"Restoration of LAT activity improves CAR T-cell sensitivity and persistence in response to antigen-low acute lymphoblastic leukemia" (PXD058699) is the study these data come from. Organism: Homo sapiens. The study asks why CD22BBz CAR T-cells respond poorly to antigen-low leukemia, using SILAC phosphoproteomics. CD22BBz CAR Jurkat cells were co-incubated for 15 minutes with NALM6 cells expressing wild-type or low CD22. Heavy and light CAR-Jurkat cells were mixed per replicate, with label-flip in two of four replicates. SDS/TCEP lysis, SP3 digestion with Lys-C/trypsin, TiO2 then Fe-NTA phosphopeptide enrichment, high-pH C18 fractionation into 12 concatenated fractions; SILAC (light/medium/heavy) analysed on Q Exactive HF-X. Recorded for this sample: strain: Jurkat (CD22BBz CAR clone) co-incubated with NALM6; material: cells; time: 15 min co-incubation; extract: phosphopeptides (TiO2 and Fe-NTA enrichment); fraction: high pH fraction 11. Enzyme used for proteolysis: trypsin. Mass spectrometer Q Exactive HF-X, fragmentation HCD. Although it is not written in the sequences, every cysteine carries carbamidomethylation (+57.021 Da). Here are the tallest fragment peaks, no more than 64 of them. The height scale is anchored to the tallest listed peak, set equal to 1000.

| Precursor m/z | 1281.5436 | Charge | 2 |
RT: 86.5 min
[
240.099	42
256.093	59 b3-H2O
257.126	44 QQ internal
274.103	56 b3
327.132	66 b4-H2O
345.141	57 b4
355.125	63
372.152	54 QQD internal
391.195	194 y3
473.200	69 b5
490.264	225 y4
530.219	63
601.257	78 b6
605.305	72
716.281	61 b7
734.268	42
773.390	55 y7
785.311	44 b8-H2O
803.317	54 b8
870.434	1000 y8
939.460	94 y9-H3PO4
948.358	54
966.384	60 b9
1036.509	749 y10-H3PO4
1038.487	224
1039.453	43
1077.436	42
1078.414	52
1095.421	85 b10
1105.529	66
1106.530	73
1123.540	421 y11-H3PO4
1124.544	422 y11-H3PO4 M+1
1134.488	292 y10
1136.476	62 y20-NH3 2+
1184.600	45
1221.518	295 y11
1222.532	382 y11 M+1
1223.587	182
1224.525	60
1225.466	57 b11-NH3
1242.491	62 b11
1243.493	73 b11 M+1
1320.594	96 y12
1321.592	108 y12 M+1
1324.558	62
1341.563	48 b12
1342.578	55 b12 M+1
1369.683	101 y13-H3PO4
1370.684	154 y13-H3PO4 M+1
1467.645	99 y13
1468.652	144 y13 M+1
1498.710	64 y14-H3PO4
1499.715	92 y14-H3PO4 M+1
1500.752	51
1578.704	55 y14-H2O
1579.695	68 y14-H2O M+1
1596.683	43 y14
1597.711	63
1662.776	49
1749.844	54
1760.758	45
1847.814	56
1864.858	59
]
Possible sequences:
1. DASAQQDSYEFVSPS(ph)PPADVSER (prob. 0.99)
Mods: phosphorylation on S15
Theoretical neutral mass: 2561.0595 Da
Precursor mass error: +5.1 ppm
Backbone bonds with an ion: 15 of 22
Protein's organism: Homo sapiens
Neutral mass: 2561.073 Da
Order taken from the database: D1-S3, P14-S15, P17-D19, S21-R23